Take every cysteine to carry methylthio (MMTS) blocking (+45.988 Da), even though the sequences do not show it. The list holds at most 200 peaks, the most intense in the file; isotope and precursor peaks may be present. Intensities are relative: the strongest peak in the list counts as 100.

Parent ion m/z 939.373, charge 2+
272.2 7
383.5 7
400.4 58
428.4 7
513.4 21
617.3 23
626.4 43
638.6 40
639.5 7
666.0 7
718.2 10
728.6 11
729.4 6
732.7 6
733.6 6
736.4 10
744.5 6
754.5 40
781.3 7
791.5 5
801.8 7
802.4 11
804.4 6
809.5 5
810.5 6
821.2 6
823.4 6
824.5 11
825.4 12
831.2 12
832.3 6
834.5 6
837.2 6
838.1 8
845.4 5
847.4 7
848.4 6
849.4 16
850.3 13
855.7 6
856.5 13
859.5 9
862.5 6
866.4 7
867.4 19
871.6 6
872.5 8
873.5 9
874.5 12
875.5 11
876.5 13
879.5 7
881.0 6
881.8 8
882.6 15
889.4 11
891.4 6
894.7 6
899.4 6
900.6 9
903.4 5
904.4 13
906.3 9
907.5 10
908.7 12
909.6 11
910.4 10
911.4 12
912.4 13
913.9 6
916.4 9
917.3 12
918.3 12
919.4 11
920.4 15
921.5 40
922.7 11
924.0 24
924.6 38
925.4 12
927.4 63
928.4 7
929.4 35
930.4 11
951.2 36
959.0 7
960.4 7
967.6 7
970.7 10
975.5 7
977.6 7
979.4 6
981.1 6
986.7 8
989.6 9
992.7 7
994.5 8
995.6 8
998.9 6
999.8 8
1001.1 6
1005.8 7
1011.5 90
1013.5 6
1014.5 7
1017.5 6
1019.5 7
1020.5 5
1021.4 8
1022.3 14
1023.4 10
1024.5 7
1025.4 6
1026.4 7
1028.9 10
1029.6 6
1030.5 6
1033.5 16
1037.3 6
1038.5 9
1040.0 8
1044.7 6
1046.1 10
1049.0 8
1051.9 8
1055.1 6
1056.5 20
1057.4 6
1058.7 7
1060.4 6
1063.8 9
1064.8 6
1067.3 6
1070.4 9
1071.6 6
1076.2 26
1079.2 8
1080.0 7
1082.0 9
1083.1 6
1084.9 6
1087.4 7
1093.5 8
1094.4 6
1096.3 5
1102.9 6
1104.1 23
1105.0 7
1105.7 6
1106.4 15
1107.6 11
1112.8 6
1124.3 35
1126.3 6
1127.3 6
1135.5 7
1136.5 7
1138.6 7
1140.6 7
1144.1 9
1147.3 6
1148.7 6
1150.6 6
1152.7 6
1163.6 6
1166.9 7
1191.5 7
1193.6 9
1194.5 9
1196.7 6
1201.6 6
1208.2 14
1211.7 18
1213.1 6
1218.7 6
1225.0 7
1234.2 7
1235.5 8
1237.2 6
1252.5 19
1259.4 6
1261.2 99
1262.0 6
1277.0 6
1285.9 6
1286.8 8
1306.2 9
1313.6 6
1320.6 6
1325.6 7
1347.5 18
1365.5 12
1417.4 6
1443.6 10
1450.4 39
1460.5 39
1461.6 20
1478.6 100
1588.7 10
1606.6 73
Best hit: EYPAGVPAAACPNYPYC
Confidence in the match: fairly high
Could also be: none in contention
Modifications: only the fixed ones
Formula: C83H116N18O24S4
Calculated mass: 1876.7293 Da
Intensity explained: 14%
Bond coverage: 6 of 16
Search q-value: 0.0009
Organism: Bemisia tabaci
Precursor neutral mass: 1876.731 Da
Peak assignments:
802.4 y(6)
951.2 y(7)
1022.3 y(8)
1261.2 y(11)
1417.4 y(13)
617.3 b(6)
927.4 b(10)
1450.4 b(14)
1147.3 y(10)-NH3
1076.2 b(11) or y(9)-NH3
928.4 b(10) iso1
1023.4 y(8) iso1

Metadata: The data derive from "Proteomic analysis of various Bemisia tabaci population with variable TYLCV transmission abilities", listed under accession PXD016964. Taxon: Bemisia tabaci. Conditions of this sample: material: whole adult insects; medium: cotton seedlings. Protease used: trypsin. Spectra from LTQ Orbitrap Velos. Expect fragment mass errors of up to 0.5 m/z.